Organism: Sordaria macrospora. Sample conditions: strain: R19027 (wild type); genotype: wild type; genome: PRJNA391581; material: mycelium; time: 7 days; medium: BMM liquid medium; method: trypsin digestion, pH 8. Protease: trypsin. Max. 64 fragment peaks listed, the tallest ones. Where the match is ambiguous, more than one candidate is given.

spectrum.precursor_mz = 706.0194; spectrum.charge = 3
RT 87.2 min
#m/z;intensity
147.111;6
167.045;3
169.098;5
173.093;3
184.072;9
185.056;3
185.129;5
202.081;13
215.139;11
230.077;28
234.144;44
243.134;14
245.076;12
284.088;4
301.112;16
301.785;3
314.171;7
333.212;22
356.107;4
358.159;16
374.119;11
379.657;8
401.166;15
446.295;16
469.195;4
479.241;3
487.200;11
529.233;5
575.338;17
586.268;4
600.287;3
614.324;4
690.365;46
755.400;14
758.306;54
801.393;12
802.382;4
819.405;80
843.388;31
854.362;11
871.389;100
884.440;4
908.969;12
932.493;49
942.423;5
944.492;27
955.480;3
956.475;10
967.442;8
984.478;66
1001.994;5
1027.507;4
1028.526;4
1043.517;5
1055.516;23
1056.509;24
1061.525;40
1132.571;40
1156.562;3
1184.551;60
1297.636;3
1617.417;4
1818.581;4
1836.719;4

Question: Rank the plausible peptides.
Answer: NDAADRDILAELEDELVSK (confidence 99%)

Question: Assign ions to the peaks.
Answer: y1+ (147.11) | internal LA (185.13) | a2+ (202.08) | y4-NH3++ (215.14) | b2+ (230.08) | y2+ (234.14) | internal EL (243.13) | internal ED (245.08) | b3-NH3+ (284.09) | b3+ (301.11) | internal LAE (314.17) | y3+ (333.21) | internal EDE-H2O (356.11) | internal LED (358.16) | internal EDE (374.12) | b7++ (379.66) | y4+ (446.30) | internal ELED (487.20) | y5+ (575.34) | y11-H2O++ (614.32) | y6+ (690.37) | b7+ (758.31) | y7-H2O+ (801.39) | y7-NH3+ (802.38) | y7+ (819.41) | a8+ (843.39) | b8-NH3+ (854.36) | b8+ (871.39) | y8+ (932.49) | a9+ (956.48) | b9-NH3+ (967.44) | b9+ (984.48) | y9-H2O+ (1043.52) | b10+ (1055.52) | y9+ (1061.53) | y10+ (1132.57) | a11+ (1156.56) | b11+ (1184.55) | b12+ (1297.64)

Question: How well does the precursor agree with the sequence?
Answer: Calc. m/z 706.0183, error +1.5 ppm.

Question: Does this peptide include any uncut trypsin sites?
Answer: 1 missed, following R6.